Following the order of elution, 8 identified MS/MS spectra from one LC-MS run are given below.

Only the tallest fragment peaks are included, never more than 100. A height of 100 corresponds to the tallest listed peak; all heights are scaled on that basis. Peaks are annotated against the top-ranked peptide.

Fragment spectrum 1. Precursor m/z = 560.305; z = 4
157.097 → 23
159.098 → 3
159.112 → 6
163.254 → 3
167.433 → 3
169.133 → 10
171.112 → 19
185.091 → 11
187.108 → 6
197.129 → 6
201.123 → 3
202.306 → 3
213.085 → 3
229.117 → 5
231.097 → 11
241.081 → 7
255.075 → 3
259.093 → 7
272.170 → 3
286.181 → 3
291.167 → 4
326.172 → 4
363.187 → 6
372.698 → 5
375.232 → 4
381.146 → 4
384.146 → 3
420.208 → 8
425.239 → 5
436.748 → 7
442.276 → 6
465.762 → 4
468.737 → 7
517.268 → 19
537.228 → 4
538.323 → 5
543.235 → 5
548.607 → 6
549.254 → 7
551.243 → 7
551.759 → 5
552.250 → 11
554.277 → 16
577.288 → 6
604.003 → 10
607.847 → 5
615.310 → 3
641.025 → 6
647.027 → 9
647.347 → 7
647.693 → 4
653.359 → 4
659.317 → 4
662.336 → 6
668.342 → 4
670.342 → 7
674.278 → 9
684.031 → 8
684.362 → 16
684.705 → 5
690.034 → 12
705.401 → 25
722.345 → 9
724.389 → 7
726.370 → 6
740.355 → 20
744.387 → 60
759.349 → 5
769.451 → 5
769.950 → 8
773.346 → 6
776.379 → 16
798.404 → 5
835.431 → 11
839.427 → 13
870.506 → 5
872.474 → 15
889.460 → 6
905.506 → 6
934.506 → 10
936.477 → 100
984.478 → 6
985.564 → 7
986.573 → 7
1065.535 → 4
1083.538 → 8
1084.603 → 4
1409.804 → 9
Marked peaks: 744.387 [y7] | 705.401 [y13^2] | 171.112 [b2] | 872.474 [y8] | 690.034 [y19^3] | 604.003 [y17^3] | 1409.804 [y13] | 647.027 [y18^3] | 769.950 [y14^2+i] | 986.573 [y9+i] | 985.564 [y9] | 436.748 [y8^2] | 647.347 [y6] | 905.506 [y17^2] | 363.187 [y3] | 726.370 [y7-18] | 372.698 [y7^2] | 425.239 [internal-PVEV] | 538.323 [internal-PVEVI] | 769.451 [y14^2] | 326.172 [internal-PVE]
Candidate: AVEEANSKPVEVIKPNGLSEK
P(correct): 99%
Other possibilities: none found
Theoretical neutral mass: 2237.1903 Da
Bonds covered: 10 of 20
Observed mass: 2237.191 Da

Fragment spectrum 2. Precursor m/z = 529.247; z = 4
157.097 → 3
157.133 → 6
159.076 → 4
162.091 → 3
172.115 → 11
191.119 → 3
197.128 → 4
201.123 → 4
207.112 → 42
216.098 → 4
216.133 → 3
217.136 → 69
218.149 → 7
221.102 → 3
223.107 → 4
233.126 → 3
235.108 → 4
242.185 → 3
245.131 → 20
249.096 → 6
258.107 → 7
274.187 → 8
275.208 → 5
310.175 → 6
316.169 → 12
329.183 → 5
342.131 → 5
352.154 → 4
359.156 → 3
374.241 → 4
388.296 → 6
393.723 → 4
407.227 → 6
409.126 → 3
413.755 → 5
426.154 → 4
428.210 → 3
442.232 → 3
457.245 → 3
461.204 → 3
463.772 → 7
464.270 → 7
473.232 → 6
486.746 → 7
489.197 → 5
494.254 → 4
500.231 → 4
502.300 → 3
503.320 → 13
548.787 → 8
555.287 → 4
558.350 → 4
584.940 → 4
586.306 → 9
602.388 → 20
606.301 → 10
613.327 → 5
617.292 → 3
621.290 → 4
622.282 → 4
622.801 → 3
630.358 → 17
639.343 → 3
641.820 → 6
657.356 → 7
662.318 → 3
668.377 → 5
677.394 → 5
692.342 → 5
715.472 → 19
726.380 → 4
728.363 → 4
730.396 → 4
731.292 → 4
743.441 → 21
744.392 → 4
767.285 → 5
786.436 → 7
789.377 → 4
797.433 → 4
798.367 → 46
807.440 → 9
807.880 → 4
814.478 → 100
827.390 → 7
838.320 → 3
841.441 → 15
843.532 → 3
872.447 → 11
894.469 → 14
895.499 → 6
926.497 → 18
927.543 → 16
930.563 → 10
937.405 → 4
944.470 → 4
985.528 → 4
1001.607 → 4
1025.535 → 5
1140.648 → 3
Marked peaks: 798.367 [y6] | 207.112 [a2] | 606.301 [y10^2] | 548.787 [y9^2] | 641.820 [y11^2] | 310.175 [y2] | 1025.535 [y8] | 692.342 [y12^2] | 235.108 [b2] | 807.880 [y14^2] | 731.292 [b6] | 500.231 [b4] | 457.245 [y3] | 428.210 [y11^3]
Candidate: SFQHC(cam)ATADAVKPDEFYK
P(correct): 99%
Other possibilities: none found
Theoretical neutral mass: 2112.9575 Da
Bonds covered: 10 of 17
Observed mass: 2112.959 Da

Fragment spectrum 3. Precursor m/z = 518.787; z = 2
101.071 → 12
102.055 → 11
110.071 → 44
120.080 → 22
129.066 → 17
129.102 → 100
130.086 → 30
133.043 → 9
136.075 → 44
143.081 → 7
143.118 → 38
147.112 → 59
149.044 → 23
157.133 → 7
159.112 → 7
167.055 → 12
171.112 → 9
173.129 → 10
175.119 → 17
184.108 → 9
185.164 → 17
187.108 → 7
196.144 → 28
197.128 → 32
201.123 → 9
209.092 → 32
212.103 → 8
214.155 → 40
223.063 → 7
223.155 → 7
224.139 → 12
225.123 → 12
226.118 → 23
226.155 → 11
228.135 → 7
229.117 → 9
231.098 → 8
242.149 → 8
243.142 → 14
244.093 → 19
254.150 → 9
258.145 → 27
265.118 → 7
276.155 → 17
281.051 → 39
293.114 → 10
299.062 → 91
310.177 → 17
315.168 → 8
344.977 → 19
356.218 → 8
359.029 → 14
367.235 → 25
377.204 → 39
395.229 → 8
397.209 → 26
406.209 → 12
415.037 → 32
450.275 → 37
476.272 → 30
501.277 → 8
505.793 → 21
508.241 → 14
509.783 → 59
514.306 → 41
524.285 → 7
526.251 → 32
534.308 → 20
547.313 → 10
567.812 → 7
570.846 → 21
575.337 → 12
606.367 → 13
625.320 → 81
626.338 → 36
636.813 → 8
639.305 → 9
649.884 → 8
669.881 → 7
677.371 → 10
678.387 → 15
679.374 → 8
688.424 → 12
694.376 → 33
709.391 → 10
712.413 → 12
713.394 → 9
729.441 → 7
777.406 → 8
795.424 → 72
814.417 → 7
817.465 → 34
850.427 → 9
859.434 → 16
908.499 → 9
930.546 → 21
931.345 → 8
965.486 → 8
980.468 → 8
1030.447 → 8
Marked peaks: 129.102 [y1-18] | 625.320 [y5] | 795.424 [y7] | 147.112 [y1] | 509.783 [precursor-18^2] | 136.075 [Y immonium] | 214.155 [a2] | 526.251 [y4] | 130.086 [y1-17] | 397.209 [y3] | 310.177 [y2] | 508.241 [y4-18] | 101.071 [a1] | 224.139 [b2-18] | 225.123 [b2-17] | 102.055 [E immonium] | 709.391 [b7-18] | 908.499 [y8] | 395.229 [b4-17] | 777.406 [y7-18] | 242.149 [b2]
Candidate: QLGIVESYK
P(correct): 99%
Other possibilities: none found
Theoretical neutral mass: 1035.5601 Da
Bonds covered: 7 of 8
Observed mass: 1035.559 Da

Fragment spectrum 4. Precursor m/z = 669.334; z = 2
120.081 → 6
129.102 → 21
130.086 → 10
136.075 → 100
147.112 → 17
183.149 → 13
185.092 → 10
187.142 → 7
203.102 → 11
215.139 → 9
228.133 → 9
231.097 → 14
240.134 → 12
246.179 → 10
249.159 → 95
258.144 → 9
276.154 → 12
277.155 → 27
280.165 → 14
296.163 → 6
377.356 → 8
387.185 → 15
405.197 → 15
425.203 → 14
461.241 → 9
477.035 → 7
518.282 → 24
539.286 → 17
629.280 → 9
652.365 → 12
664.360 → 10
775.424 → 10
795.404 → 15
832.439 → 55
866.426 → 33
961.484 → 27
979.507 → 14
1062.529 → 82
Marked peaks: 136.075 [Y immonium] | 249.159 [a2] | 832.439 [y7] | 277.155 [b2] | 518.282 [y4] | 129.102 [y1-18] | 147.112 [y1] | 387.185 [y3-18] | 405.197 [y3] | 276.154 [y2] | 130.086 [y1-17] | 228.133 [internal-IN] | 258.144 [y2-18]
Candidate: LYNDINSLEEK
P(correct): 99%
Other possibilities: none found
Theoretical neutral mass: 1336.6511 Da
Bonds covered: 6 of 10
Observed mass: 1336.653 Da

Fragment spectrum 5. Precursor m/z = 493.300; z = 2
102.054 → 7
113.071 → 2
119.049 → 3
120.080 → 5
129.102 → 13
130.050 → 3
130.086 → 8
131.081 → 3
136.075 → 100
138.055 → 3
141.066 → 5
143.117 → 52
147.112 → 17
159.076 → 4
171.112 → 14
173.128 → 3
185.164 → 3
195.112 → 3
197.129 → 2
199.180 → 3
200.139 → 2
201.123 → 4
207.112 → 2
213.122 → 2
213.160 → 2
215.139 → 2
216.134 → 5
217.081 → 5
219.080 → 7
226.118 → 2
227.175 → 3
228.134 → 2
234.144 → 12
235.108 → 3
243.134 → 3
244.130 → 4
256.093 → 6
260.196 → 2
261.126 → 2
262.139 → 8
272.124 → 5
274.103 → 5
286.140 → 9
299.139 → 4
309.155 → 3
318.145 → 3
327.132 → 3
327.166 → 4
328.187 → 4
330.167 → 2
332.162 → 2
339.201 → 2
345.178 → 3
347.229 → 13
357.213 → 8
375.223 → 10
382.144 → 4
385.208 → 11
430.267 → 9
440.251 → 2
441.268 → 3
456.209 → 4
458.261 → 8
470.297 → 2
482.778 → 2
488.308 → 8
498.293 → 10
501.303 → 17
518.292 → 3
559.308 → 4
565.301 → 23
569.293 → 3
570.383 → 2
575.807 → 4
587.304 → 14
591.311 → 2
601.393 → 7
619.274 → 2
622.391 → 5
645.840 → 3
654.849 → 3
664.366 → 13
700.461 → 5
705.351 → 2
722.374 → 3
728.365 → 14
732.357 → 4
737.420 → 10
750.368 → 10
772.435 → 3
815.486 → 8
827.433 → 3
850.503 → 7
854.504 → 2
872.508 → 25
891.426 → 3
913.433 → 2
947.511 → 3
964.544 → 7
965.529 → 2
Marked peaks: 143.117 [a2] | 872.508 [y8] | 147.112 [y1] | 171.112 [b2] | 129.102 [y1-18] | 385.208 [b4] | 498.293 [b5] | 375.223 [y3] | 286.140 [b3] | 130.086 [y1-17] | 357.213 [y3-18] | 488.308 [y4] | 815.486 [y7] | 262.139 [y2] | 601.393 [y5] | 272.124 [internal-GDV] | 700.461 [y6] | 328.187 [internal-DVI] | 244.130 [y2-18] | 441.268 [internal-DVII] | 854.504 [y8-18] | 470.297 [y4-18]
Candidate: IGDVIIIDK
P(correct): 99%
Other possibilities: none found
Theoretical neutral mass: 984.5855 Da
Bonds covered: 8 of 8
Observed mass: 984.585 Da

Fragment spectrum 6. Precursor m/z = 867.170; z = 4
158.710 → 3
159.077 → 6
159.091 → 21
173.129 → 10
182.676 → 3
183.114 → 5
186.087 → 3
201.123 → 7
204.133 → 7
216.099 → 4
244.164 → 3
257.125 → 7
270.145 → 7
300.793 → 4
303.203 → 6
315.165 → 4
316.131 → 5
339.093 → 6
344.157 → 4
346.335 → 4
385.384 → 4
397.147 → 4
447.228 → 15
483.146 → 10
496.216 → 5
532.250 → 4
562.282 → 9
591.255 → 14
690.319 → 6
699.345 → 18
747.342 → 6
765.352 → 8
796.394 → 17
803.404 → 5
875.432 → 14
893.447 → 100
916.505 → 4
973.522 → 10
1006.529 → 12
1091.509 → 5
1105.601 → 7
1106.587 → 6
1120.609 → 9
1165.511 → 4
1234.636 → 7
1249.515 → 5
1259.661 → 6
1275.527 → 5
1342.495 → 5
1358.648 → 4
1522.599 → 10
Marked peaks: 893.447 [y9] | 159.091 [W immonium] | 699.345 [y7] | 796.394 [y8] | 447.228 [y9^2] | 591.255 [internal-PPHGSD] | 875.432 [y9-18] | 1006.529 [y10] | 173.129 [a2] | 562.282 [y6] | 201.123 [b2] | 257.125 [internal-QQ] | 1105.601 [y11] | 204.133 [y2] | 270.145 [b3-18] | 1234.636 [y12] | 303.203 [y3] | 159.077 [internal-SA] | 316.131 [internal-WE] | 183.114 [b2-18] | 397.147 [internal-HGSD] | 344.157 [internal-SAGQ] | 216.099 [internal-SAG] | 186.087 [internal-GQ]
Candidate: ISSAGQQVTGYTHPDFNNQWEVLPPHGSDVGK
P(correct): 90%
Other possibilities: none found
Theoretical neutral mass: 3464.6385 Da
Bonds covered: 10 of 31
Observed mass: 3464.651 Da

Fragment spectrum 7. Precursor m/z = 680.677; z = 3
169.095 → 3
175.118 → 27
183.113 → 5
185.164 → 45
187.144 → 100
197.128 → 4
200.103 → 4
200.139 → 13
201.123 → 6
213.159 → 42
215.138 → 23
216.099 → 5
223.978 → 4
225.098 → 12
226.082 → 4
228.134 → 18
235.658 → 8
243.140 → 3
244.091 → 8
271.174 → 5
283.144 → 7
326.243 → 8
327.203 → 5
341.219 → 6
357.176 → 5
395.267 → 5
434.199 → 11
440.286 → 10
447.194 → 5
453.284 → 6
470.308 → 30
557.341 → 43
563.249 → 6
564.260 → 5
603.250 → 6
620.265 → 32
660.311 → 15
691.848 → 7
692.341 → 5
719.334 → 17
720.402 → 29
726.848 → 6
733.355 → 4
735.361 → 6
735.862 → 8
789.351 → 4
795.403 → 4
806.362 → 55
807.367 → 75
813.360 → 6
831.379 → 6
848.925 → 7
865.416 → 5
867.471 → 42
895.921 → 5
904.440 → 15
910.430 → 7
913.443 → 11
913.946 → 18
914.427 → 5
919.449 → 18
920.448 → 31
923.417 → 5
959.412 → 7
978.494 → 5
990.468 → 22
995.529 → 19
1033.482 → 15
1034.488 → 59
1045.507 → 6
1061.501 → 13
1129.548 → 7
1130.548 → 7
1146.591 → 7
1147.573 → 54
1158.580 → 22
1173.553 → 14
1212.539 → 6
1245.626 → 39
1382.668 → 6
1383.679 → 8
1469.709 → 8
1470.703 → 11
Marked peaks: 187.144 [a2] | 557.341 [y5] | 867.471 [y7] | 1245.626 [y10] | 470.308 [y4] | 720.402 [y6] | 175.118 [y1] | 215.138 [b2] | 1158.580 [y9] | 995.529 [y8] | 913.946 [y15^2+i] | 904.440 [y15-18^2] | 1173.553 [b10] | 913.443 [y15^2] | 1470.703 [y12+i] | 1469.709 [y12] | 235.658 [y4^2] | 735.862 [y12^2+i] | 1383.679 [y11+i] | 691.848 [y11^2] | 848.925 [y14^2] | 726.848 [y12-17^2] | 735.361 [y12^2] | 1382.668 [y11] | 453.284 [y4-17] | 357.176 [internal-LEN] | 978.494 [y8-17] | 795.403 [b7] | 197.128 [b2-18]
Candidate: TLENISHSYQFYSPVVR
P(correct): 99%
Other possibilities: none found
Theoretical neutral mass: 2039.0112 Da
Bonds covered: 12 of 16
Observed mass: 2039.009 Da

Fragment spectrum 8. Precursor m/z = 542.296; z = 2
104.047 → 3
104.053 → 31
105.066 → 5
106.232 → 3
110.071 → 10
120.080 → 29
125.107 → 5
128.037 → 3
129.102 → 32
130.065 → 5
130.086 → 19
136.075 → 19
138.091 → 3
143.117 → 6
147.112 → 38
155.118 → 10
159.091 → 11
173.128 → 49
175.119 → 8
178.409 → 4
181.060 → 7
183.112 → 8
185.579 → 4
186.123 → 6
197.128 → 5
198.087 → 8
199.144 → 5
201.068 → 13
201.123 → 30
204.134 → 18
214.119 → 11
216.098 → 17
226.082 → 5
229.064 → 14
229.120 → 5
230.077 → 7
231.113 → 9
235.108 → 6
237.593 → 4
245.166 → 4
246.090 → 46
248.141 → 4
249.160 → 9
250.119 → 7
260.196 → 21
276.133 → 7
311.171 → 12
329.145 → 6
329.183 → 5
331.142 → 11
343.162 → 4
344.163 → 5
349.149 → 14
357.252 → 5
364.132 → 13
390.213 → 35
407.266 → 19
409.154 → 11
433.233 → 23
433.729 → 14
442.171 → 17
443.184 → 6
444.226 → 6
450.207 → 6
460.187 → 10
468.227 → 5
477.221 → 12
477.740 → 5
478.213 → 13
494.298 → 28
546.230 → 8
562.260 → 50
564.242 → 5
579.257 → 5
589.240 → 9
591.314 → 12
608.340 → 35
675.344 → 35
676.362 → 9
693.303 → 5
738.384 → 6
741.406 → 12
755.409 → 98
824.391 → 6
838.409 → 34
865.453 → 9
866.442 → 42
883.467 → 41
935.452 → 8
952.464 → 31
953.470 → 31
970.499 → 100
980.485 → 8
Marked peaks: 970.499 [y8] | 755.409 [y6] | 173.128 [a2] | 866.442 [y7-17] | 883.467 [y7] | 147.112 [y1] | 608.340 [y5] | 129.102 [y1-18] | 953.470 [y8-17] | 201.123 [b2] | 120.080 [F immonium] | 494.298 [y4] | 433.233 [y7-18^2] | 260.196 [y2] | 407.266 [y3] | 130.086 [y1-17] | 216.098 [internal-SQ] | 349.149 [internal-FNS] | 433.729 [y7-17^2] | 311.171 [b3-18] | 591.314 [y5-17] | 331.142 [internal-FNS-18] | 865.453 [y7-18] | 183.112 [b2-18] | 198.087 [internal-SQ-18] | 276.133 [internal-QF] | 824.391 [b7] | 738.384 [y6-17] | 235.108 [internal-SF] | 329.183 [b3] | 248.141 [internal-QF-28]
Candidate: LSQFNSFLK
P(correct): 99%
Other possibilities: none found
Theoretical neutral mass: 1082.5760 Da
Bonds covered: 8 of 8
Observed mass: 1082.577 Da
Probable co-eluting peptide: MNYLGDWGK (2+, m/z 542.25): 204.134 [y2] | 246.090 [b2] | 390.213 [y3] | 409.154 [b3] | 562.260 [y5] | 579.257 [b5] | 675.344 [y6] | 838.409 [y7]

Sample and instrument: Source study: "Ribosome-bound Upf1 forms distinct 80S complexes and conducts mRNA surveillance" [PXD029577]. Sampled organism(s): Saccharomyces cerevisiae. Experimental condition: method: Orbitrap Fusion Lumos, C-terminal FLAG tag dataset. Digestion enzyme: trypsin.